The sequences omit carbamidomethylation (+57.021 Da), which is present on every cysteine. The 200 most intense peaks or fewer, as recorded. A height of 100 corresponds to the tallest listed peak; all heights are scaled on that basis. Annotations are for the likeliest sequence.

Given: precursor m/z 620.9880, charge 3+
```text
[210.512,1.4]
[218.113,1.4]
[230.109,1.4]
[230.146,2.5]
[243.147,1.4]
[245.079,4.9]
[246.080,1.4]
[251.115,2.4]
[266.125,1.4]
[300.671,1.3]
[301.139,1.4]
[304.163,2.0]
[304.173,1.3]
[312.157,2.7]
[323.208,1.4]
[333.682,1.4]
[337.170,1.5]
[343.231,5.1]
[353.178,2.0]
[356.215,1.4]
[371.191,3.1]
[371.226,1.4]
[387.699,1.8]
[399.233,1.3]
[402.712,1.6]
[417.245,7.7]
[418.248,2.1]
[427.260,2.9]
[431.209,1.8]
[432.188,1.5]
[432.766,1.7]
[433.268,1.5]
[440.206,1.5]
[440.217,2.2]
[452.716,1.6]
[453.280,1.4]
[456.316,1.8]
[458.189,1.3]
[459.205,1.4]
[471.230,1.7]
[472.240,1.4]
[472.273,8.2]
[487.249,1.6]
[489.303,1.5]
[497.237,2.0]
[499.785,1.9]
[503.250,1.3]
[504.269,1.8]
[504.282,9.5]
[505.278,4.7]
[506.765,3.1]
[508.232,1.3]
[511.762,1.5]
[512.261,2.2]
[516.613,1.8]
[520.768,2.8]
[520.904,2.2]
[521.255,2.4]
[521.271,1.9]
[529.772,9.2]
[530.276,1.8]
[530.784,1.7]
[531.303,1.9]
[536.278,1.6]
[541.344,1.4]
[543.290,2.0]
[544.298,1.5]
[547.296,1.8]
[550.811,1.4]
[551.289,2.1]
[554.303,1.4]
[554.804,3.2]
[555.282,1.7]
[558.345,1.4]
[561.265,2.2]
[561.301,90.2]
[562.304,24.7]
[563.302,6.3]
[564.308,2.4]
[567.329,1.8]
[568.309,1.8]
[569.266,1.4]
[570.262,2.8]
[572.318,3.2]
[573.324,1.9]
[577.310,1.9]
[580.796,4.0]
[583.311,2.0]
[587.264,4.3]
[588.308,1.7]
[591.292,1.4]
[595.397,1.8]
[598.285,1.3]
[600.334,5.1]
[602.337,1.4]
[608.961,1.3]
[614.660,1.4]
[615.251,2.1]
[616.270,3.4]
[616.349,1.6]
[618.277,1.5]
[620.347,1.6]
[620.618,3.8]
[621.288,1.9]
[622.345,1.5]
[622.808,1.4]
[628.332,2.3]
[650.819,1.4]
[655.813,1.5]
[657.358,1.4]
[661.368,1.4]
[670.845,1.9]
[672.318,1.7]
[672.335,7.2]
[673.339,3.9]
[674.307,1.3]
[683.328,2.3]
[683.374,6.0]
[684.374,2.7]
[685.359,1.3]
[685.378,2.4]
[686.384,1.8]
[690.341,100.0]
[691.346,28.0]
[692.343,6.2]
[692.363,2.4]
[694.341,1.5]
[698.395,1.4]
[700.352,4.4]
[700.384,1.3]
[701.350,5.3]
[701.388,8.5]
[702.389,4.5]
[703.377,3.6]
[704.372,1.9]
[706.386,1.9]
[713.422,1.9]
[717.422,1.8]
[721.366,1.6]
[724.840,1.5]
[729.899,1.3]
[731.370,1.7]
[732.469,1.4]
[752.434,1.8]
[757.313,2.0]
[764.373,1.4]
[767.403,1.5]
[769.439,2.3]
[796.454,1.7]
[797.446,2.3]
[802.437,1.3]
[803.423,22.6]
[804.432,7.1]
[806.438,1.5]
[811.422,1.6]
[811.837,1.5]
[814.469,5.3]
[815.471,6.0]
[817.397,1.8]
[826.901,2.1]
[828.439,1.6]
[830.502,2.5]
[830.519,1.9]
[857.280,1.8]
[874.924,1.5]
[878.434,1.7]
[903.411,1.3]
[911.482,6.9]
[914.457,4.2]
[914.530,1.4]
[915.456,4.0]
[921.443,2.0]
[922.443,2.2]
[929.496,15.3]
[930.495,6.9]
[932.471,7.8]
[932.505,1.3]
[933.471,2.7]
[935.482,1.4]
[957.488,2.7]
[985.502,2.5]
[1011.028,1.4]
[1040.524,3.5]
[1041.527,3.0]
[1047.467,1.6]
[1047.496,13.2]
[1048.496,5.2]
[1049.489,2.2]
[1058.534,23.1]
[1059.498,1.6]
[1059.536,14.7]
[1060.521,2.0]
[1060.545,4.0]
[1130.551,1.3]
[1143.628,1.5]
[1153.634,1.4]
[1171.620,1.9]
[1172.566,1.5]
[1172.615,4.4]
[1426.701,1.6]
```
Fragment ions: 230.146 (b2), 245.079 (int. DE), 246.080 (int. DE 13C), 300.671 (b5²⁺), 304.163 (y2), 343.231 (b3), 371.191 (int. LEQ), 371.226 (int. KLE), 399.233 (y3-H2O), 417.245 (y3), 418.248 (y3 13C), 459.205 (int. TLDE), 472.240 (int. LEQT), 472.273 (b4), 487.249 (y4-NH3), 504.282 (y4), 520.768 (b9-H2O²⁺), 521.255 (b9-NH3²⁺), 521.271 (b9-H2O²⁺ 13C), 529.772 (b9²⁺), 530.276 (b9²⁺ 13C), 543.290 (y5-H2O), 544.298 (y5-H2O 13C), 561.301 (y5), 562.304 (y5 13C), 563.302 (y5 13C2), 564.308 (y5 13C3), 577.310 (b10-H2O²⁺), 580.796 (y10²⁺), 583.311 (b5-NH3), 600.334 (b5), 622.808 (y11-NH3²⁺), 672.335 (y6-H2O), 673.339 (y6-H2O 13C), 683.374 (b6-H2O), 684.374 (b6-H2O 13C), 685.378 (b6-H2O 13C2), 686.384 (b6-H2O 13C3), 690.341 (y6), 691.346 (y6 13C), 692.343 (y6 13C2), 701.388 (b6), 702.389 (b6 13C), 796.454 (b7-H2O), 797.446 (b7-NH3), 803.423 (y7), 804.432 (y7 13C), 814.469 (b7), 911.482 (b8-H2O), 914.457 (y8-H2O), 915.456 (y8-H2O 13C), 929.496 (b8), 930.495 (b8 13C), 932.471 (y8), 933.471 (y8 13C), 1040.524 (b9-H2O), 1041.527 (b9-H2O 13C), 1047.496 (y9), 1048.496 (y9 13C), 1058.534 (b9), 1059.536 (b9 13C), 1060.545 (b9 13C2), 1143.628 (a10), 1171.620 (b10), 1426.701 (b13-H2O)
Top candidate: TKLEQTLDELEGSLER
Confidence: tentative, 50%
Competing matches: TKLEQTLDEIEGSLER [tentative, 50%]
Mass alone cannot separate the I and L versions.
Observed mass: 1859.942 Da

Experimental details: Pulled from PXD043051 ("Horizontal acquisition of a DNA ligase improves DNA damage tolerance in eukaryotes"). The sample material stems from Adineta vaga. Sample conditions: material: whole animal soluble protein extract. Cleavage enzyme: trypsin. Mass spectrometer used: timsTOF Pro.